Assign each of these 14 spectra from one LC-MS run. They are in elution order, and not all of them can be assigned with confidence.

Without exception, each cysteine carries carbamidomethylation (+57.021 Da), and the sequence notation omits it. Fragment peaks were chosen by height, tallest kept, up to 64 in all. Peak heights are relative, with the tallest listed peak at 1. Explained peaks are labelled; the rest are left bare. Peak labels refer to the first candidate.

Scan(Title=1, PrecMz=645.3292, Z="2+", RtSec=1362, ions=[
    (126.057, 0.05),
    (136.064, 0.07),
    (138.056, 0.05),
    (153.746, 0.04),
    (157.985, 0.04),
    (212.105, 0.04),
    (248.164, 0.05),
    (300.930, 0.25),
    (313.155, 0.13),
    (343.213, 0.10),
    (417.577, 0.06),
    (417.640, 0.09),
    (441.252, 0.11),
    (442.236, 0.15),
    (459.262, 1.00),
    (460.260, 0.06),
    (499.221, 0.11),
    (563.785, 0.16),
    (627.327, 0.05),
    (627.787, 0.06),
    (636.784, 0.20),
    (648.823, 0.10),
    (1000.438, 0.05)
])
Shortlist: unidentified
Precursor neutral mass: 1288.644 Da

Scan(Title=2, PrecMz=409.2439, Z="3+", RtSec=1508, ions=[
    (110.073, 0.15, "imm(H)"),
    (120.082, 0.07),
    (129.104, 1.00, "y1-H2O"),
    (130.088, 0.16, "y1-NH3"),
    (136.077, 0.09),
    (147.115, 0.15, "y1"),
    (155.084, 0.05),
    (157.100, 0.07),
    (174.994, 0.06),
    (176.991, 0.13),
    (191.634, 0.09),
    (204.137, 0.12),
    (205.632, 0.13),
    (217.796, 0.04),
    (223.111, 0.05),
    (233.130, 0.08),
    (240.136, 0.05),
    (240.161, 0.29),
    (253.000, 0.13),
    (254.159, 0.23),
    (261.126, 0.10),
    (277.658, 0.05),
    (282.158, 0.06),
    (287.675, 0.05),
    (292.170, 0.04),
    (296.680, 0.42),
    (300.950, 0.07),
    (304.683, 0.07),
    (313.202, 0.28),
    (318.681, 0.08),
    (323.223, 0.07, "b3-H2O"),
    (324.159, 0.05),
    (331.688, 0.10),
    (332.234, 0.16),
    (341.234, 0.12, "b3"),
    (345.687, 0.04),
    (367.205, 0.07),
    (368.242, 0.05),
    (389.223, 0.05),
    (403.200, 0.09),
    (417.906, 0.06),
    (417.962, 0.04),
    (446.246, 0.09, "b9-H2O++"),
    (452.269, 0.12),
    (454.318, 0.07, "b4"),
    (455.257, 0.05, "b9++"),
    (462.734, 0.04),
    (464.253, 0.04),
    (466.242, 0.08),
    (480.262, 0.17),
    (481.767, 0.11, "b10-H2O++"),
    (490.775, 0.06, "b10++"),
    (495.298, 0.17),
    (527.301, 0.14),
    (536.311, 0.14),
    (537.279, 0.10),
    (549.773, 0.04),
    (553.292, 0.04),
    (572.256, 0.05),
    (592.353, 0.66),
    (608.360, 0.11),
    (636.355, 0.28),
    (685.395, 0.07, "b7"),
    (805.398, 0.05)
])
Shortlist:
1. RIAISGSHSAVK, 0.85
Precursor error: +13.0 ppm
Protein: Glycosyltransferase family 4 protein (RAK27_07640, A0AAW9K0Y7)
Location: 67-78
Precursor neutral mass: 1224.710 Da
Further peaks fit a co-eluting peptide: GVRPPEPYKGK (3+), giving b2 157.100, y2 204.137, b3 313.202, y3 332.234, y4 495.298, y5 592.353, b6 636.355

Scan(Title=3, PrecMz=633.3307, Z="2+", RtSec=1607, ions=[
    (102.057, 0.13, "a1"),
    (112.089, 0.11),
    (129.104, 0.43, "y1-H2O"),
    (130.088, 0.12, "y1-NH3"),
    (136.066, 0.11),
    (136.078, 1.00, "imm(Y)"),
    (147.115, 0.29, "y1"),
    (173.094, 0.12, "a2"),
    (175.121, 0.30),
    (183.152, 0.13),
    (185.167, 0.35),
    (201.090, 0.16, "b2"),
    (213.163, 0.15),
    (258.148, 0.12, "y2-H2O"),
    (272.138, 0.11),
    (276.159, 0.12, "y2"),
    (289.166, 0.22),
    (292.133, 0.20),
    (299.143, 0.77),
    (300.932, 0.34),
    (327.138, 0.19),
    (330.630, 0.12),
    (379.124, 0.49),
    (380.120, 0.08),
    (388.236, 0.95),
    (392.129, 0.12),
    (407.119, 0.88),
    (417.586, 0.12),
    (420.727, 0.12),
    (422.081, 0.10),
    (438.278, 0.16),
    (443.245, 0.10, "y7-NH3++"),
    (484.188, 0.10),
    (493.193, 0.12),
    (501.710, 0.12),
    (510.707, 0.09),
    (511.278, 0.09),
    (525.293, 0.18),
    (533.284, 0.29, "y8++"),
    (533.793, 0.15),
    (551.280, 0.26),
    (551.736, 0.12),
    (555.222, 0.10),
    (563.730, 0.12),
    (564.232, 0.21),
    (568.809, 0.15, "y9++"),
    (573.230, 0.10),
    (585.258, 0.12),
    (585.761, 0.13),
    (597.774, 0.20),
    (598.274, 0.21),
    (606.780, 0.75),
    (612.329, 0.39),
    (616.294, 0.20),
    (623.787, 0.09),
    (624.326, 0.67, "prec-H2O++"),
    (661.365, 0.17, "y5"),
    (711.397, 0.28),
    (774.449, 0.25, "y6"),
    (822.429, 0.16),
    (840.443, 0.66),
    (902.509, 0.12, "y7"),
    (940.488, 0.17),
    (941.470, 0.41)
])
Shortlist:
1. EAYQLKQEEK, 0.95
Precursor error: +13.4 ppm
Protein: Tetratricopeptide repeat protein (RAK27_06075, A0AAW9JUD1)
Location: 36-45
Precursor neutral mass: 1264.647 Da

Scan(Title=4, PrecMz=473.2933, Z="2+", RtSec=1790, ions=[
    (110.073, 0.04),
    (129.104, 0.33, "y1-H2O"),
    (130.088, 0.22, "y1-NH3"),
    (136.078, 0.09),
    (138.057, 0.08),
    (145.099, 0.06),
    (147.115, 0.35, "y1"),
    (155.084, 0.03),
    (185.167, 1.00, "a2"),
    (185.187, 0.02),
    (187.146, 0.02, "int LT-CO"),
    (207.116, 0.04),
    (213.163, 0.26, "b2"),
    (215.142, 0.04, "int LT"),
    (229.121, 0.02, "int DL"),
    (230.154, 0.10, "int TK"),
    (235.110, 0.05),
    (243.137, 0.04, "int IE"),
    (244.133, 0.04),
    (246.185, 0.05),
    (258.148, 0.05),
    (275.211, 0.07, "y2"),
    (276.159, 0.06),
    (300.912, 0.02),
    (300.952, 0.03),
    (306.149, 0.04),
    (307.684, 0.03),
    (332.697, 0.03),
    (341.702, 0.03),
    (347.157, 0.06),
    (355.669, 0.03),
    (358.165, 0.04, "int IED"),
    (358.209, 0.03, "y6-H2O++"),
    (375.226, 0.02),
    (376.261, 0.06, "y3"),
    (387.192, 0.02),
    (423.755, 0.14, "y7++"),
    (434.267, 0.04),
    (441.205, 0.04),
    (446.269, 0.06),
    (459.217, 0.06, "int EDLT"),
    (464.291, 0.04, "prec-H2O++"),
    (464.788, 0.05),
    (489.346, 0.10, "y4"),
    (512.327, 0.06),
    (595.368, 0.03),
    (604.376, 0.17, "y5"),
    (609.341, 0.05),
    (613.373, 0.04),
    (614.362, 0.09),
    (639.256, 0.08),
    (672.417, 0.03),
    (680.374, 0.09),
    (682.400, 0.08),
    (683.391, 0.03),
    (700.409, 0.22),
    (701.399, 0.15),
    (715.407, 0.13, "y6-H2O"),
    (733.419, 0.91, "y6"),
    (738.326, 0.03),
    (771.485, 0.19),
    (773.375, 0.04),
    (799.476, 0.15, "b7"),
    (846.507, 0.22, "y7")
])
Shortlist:
1. VIEDLTKK, 0.99
Precursor error: +18.8 ppm
Protein: DEAD-box ATP-dependent RNA helicase CshA (cshA, A0AAW9JPV5)
Location: 353-360
Precursor neutral mass: 944.572 Da

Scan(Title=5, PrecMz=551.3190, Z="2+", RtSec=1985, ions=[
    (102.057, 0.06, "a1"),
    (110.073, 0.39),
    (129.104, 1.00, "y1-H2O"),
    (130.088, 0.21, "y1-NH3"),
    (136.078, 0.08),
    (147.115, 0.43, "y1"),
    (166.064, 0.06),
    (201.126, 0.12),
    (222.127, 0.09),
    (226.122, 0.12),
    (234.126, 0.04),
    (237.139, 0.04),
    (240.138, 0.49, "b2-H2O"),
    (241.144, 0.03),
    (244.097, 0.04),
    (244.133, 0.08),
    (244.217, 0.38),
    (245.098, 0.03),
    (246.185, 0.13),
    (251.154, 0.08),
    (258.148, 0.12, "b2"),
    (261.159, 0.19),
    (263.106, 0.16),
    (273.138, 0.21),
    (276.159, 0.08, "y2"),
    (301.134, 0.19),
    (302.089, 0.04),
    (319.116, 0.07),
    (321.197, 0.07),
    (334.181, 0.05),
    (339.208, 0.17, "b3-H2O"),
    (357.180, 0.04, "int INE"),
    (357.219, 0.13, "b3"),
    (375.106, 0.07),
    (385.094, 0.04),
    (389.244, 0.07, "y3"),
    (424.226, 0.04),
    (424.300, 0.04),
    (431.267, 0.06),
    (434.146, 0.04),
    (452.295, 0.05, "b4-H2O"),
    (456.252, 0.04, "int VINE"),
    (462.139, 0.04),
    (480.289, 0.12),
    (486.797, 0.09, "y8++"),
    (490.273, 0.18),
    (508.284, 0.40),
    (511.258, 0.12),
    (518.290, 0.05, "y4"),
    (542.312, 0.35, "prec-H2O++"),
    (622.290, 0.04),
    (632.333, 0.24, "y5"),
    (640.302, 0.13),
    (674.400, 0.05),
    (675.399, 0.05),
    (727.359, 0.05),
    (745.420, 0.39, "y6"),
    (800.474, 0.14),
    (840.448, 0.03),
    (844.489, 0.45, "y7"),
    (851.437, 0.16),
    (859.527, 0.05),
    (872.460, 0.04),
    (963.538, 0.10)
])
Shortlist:
1. EKVINELEK, 0.99
Precursor error: +14.2 ppm
Protein: Acetaldehyde dehydrogenase (Acetylating) (RAK27_04075, A0AAW9K6A1)
Location: 265-273
Precursor neutral mass: 1100.623 Da
Further peaks fit a co-eluting peptide: HYGALQGLNK (2+), giving y2 261.159, b2 301.134, y4 431.267, b7 727.359, y8 800.474, b8 840.448, y9 963.538

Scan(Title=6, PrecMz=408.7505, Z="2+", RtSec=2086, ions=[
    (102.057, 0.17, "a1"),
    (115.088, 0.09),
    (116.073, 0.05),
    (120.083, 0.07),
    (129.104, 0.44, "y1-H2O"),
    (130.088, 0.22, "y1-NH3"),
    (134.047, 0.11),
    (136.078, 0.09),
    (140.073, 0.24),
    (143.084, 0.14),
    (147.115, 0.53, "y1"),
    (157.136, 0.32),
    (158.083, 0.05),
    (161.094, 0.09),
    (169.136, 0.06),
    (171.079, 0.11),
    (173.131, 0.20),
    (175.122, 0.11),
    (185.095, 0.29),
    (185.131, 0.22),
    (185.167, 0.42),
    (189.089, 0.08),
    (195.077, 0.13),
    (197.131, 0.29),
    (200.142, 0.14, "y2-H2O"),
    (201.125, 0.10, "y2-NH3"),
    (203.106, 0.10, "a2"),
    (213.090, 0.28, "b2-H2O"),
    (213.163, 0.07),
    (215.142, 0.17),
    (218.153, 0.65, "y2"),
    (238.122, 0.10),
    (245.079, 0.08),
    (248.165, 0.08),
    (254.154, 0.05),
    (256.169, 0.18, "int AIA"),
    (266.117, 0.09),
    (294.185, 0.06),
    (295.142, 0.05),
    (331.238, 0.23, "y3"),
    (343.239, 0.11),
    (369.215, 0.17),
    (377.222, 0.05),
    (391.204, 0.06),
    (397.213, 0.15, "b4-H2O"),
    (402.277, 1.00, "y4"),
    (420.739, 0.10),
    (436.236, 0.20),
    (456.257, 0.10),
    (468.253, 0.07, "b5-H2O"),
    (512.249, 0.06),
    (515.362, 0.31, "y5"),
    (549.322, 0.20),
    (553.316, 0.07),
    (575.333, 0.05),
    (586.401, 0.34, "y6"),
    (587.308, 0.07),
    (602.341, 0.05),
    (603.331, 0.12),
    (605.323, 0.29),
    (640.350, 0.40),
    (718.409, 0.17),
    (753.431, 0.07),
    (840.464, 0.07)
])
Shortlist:
1. ETAIAIAK, 0.99
Precursor error: +13.7 ppm
Protein: P-type Ca(2+) transporter (RAK27_13130, A0AAW9K151)
Location: 552-559
Precursor neutral mass: 815.486 Da
Further peaks fit a co-eluting peptide: ELAASISSYRK (3+), giving y4 553.316, y5 640.350, y6 753.431, y7 840.464

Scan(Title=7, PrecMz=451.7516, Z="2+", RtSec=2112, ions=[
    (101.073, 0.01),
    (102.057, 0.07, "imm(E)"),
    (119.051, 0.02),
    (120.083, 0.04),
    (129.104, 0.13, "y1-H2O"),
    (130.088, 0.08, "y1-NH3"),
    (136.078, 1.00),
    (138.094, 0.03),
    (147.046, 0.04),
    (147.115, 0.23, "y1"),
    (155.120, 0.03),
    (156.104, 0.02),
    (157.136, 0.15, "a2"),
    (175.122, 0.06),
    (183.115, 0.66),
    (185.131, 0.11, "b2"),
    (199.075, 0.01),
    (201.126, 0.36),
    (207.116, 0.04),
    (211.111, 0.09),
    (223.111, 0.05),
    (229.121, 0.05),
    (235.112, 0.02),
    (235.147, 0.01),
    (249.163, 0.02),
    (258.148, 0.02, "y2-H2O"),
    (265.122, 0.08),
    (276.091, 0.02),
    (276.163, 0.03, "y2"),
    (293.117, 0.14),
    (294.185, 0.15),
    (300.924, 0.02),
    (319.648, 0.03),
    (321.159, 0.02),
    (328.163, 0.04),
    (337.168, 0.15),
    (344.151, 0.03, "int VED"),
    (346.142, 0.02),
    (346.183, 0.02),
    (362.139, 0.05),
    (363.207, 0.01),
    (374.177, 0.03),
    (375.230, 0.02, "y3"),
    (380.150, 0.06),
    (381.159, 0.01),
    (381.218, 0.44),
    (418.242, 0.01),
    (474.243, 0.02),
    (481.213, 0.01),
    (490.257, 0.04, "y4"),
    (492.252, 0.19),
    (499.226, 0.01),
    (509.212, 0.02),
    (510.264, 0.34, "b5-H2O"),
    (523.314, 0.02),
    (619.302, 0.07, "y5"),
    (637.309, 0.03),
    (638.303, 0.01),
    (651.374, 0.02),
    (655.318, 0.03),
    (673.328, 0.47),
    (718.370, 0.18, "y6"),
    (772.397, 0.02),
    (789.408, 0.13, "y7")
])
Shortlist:
1. LAVEDVEK, 0.95
Precursor error: +14.4 ppm
Protein: DUF1269 domain-containing protein (RAK27_15400, A0AAW9K2E5)
Location: 148-155
Precursor neutral mass: 901.489 Da

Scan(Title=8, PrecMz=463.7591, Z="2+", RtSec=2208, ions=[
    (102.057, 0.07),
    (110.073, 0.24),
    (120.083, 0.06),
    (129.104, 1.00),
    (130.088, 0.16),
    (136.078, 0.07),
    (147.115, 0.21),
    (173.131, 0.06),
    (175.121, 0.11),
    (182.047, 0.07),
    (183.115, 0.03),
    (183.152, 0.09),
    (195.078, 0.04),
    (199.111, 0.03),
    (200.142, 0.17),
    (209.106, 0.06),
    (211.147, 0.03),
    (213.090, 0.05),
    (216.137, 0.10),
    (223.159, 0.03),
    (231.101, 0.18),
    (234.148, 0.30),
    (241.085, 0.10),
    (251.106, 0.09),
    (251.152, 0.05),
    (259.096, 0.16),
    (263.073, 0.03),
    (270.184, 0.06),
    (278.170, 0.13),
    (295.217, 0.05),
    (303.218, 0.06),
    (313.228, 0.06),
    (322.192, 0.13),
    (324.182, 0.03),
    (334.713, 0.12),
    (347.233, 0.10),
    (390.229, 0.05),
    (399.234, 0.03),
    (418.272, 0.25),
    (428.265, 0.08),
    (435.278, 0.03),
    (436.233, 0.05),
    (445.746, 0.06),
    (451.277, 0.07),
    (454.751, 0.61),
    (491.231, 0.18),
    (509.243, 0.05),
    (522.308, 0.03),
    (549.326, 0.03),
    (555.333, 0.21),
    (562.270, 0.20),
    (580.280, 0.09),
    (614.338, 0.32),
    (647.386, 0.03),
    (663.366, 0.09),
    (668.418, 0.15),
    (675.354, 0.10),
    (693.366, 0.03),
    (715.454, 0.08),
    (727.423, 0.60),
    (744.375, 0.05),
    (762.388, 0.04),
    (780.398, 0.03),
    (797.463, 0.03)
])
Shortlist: unidentified
Precursor neutral mass: 925.504 Da

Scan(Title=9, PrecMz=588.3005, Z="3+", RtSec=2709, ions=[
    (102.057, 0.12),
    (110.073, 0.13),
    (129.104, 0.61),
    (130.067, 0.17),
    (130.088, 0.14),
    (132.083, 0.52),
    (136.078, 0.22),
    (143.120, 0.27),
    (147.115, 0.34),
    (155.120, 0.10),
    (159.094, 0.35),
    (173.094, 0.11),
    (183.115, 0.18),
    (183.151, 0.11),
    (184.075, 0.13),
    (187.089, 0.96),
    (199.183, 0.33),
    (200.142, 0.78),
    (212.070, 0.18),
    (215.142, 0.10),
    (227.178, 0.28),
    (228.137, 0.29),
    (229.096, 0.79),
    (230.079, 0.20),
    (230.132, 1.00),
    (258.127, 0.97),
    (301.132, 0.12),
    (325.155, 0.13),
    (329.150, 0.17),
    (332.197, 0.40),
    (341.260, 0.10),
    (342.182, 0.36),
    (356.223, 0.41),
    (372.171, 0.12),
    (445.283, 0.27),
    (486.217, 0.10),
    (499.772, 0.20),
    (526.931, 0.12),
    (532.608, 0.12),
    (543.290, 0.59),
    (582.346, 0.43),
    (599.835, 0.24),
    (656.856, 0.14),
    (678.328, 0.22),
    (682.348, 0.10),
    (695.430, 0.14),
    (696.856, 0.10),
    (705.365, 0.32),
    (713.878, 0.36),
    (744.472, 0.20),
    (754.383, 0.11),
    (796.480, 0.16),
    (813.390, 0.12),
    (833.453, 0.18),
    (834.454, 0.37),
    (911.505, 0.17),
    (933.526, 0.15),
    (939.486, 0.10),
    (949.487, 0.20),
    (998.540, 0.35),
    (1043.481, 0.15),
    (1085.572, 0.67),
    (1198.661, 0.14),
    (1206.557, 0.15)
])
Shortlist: unknown
Precursor neutral mass: 1761.880 Da

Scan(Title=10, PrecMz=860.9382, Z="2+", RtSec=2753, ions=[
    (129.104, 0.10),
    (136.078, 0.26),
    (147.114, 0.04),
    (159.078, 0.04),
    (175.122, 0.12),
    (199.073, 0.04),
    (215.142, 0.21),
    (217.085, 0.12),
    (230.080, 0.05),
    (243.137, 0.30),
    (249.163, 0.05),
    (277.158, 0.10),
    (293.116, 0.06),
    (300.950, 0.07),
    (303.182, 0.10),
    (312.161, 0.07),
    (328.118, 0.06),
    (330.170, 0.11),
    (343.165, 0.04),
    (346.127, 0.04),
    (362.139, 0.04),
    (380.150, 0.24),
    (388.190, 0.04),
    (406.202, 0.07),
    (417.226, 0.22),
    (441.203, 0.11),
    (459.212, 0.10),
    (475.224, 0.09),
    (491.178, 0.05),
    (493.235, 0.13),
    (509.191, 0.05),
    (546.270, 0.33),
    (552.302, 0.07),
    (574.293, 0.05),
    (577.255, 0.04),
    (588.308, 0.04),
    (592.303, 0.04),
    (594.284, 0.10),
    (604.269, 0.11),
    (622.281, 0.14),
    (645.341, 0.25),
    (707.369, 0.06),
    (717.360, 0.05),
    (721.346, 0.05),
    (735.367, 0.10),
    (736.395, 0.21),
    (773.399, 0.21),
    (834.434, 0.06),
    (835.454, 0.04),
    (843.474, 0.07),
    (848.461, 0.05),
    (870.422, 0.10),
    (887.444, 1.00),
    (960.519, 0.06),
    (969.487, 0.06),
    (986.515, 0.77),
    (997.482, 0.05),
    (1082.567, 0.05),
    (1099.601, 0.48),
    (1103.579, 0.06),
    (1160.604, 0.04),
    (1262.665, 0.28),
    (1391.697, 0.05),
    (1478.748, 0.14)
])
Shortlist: no peptide assigned
Precursor neutral mass: 1719.862 Da

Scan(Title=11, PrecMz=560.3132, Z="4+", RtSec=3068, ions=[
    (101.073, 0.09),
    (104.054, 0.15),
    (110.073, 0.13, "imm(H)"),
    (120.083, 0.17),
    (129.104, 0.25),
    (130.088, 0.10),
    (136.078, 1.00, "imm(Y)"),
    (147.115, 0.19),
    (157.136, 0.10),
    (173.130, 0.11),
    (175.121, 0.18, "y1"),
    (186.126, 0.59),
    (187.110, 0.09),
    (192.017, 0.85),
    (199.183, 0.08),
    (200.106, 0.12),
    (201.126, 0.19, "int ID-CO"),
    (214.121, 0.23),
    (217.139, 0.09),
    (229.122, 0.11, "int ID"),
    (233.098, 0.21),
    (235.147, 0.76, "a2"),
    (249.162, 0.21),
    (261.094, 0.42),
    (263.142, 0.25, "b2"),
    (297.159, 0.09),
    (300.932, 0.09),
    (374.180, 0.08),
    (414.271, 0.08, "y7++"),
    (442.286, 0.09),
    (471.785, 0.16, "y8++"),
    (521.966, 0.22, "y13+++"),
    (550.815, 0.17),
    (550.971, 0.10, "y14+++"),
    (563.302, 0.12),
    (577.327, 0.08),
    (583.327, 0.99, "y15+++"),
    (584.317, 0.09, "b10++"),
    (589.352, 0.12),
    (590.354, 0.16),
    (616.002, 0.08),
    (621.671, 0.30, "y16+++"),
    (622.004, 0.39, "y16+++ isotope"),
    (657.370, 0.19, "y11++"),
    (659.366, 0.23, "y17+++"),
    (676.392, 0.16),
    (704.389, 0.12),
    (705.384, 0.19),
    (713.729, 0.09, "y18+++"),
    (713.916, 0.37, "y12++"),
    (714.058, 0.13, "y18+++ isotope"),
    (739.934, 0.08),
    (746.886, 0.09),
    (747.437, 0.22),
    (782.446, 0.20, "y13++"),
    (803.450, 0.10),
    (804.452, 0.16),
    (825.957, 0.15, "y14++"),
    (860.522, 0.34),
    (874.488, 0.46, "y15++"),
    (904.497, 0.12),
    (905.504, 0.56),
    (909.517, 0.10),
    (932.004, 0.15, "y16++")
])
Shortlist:
1. VYIDPSHLELEDRVVAINR, 0.95
Precursor error: +19.3 ppm
Protein: Small ribosomal subunit protein uS5 (rpsE, A0AAW9JV27)
Location: 2-20
Precursor neutral mass: 2237.224 Da
Further peaks fit a co-eluting peptide: NVTVDFPLGR (2+), giving b2 214.121, y4 442.286, y5 589.352, y7 803.450, y8 904.497

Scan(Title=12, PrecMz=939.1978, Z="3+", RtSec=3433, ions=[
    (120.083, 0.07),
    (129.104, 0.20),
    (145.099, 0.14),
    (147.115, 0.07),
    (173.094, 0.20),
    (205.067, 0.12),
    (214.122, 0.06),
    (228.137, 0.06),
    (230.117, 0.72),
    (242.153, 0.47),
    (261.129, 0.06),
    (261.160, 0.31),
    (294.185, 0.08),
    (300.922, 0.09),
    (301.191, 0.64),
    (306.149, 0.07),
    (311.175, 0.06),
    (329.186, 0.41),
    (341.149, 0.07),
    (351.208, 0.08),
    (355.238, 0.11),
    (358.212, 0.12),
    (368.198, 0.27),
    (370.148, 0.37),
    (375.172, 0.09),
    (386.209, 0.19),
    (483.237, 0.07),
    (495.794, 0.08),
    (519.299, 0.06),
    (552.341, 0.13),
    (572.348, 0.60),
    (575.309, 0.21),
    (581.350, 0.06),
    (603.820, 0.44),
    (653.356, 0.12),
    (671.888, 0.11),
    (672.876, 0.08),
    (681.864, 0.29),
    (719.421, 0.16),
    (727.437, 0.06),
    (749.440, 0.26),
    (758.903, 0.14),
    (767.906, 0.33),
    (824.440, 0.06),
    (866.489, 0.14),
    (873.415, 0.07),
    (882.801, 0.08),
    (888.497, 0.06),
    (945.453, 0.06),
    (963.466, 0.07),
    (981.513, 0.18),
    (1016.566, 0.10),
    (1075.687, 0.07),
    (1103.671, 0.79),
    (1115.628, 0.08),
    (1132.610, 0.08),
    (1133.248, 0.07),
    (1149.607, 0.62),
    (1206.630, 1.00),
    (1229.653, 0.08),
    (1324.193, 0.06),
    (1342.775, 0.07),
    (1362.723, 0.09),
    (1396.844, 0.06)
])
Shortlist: no confident match
Precursor neutral mass: 2814.572 Da

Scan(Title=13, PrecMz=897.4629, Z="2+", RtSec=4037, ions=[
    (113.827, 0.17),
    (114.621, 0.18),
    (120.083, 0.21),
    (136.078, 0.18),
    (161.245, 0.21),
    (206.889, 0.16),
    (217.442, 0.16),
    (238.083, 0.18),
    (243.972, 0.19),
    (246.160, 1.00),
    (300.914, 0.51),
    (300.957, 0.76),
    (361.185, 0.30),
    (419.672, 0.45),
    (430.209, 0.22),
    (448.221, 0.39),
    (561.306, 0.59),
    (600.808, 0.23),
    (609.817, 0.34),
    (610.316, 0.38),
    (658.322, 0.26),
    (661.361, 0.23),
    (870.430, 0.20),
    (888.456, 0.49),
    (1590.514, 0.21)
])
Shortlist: unknown
Precursor neutral mass: 1792.911 Da

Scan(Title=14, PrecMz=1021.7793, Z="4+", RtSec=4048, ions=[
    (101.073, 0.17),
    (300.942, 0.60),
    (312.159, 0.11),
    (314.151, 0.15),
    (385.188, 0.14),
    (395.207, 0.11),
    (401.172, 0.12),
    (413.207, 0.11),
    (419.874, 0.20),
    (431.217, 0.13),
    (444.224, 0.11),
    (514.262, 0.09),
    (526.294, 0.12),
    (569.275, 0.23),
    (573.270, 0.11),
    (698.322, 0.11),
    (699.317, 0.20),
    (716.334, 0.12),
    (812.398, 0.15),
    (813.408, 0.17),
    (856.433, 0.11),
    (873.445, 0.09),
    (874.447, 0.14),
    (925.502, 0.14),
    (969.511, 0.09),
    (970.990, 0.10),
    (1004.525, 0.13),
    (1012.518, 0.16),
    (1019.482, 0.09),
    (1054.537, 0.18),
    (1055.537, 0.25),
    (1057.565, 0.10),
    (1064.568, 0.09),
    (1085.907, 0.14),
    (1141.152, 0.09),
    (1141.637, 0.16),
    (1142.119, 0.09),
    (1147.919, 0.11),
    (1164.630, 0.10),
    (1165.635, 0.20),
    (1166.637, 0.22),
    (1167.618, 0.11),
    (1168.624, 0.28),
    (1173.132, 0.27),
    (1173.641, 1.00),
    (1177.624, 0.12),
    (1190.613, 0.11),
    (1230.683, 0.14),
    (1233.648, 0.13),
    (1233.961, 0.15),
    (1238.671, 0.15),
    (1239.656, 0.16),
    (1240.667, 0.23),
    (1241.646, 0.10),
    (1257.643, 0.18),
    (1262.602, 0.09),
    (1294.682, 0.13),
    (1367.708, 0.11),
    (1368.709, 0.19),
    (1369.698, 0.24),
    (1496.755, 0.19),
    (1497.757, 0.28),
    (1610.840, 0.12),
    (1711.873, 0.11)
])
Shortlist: not identified
Precursor neutral mass: 4083.088 Da

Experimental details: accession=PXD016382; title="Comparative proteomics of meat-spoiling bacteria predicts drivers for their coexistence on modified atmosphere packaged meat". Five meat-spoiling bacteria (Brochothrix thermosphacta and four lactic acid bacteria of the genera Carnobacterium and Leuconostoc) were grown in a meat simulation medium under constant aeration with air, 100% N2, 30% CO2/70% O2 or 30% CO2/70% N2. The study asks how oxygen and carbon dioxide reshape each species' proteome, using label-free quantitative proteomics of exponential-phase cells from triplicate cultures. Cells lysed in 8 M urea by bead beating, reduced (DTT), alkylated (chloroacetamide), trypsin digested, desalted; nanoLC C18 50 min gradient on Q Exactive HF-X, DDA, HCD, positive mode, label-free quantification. Experimental condition: material: bacterial cells; medium: meat simulation medium; time: exponential growth phase. Proteins were proteolysed with trypsin. The fragmentation method was HCD, and the measurements were made on Q Exactive HF-X.